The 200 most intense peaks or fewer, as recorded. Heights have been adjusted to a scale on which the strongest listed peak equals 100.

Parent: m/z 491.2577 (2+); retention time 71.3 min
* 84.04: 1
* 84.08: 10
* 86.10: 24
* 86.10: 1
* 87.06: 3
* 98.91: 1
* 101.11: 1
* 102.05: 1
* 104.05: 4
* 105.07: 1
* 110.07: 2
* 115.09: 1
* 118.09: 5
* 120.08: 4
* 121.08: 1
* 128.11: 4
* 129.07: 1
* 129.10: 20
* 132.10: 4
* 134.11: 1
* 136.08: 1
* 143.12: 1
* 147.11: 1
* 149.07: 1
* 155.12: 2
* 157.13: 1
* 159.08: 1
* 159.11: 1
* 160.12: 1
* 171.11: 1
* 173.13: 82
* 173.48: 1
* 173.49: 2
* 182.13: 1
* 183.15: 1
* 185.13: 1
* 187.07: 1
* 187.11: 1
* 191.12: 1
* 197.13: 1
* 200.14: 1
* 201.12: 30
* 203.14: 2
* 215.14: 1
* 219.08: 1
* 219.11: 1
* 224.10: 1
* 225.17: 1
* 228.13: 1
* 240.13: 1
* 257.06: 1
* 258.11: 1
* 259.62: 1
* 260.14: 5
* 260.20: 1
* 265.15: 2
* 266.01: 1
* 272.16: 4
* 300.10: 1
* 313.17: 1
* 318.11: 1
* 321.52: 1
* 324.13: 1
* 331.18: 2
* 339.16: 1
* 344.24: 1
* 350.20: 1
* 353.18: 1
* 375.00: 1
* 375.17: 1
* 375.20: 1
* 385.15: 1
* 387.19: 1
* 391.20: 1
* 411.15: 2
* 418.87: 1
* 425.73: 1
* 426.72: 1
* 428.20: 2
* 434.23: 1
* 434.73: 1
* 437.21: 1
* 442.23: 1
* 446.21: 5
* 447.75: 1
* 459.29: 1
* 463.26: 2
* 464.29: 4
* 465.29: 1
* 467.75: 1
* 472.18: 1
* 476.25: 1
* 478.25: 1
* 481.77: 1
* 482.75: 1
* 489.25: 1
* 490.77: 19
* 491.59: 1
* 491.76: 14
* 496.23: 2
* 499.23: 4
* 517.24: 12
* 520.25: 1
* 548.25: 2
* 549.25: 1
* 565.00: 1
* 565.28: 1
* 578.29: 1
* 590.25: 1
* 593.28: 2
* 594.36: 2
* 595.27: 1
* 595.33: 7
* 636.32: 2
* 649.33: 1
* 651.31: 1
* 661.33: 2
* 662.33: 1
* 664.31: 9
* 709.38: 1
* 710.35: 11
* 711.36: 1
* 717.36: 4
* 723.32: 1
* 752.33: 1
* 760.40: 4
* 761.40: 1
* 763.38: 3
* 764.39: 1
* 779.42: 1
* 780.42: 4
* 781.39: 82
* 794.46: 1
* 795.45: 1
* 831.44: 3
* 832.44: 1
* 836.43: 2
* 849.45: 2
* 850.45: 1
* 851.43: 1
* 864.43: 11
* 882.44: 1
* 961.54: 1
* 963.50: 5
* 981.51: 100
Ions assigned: y1+ at 118.09 | y2+ at 265.15 | y4+ at 464.29 | y5+ at 595.33 | y6+ at 710.35 | y7+ at 781.39 | y7++ at 391.20 | y8++ at 447.75 | b2+ at 201.12 | b3+ at 272.16 | b4+ at 387.19 | b7+ at 717.36 | b8+ at 864.43 | y7-H2O+ at 763.38 | a2+ at 173.13 | a8+ at 836.43 | precursor+ at 981.51 | IA-CO internal at 157.13 | AD-CO internal at 159.08 | IA internal at 185.13 | AD internal at 187.07 | AF-CO internal at 191.12 | KA internal at 200.14 | AF internal at 219.11 | MK internal at 260.14 | ADM internal at 318.11 | MKA internal at 331.18 | DMK internal at 375.17 | ADMK internal at 446.21 | MKAF internal at 478.25 | imm K-NH3 at 84.08 | imm L/I at 86.10 | imm K at 101.11 | imm M at 104.05 | imm F at 120.08 | imm F isotope at 121.08 | y4+ isotope at 465.29 | y6+ isotope at 711.36 | y7-H2O+ isotope at 764.39
Assignment: SIADMKAFV
Estimated confidence: firm
Mods: none | Formula: C44H72N10O13S | Theoretical neutral mass: 980.5001 Da | Precursor error: +0.8 ppm | Intensity explained: 69% | Bonds covered: 7 of 8 | Organism: Homo sapiens | Observed mass: 980.501 Da

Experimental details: Material from Homo sapiens was analysed. Sample details: run type: fraction series; strain: SK-N-MC expressing HLA-A*02:01; material: cells; health: Ewing sarcoma; treatment: untreated; extract: HLA class I peptides (bb7.2 immunoprecipitation); fraction: 4. Data were acquired on peptides that had not been treated with a protease. Instrument used: Orbitrap Fusion.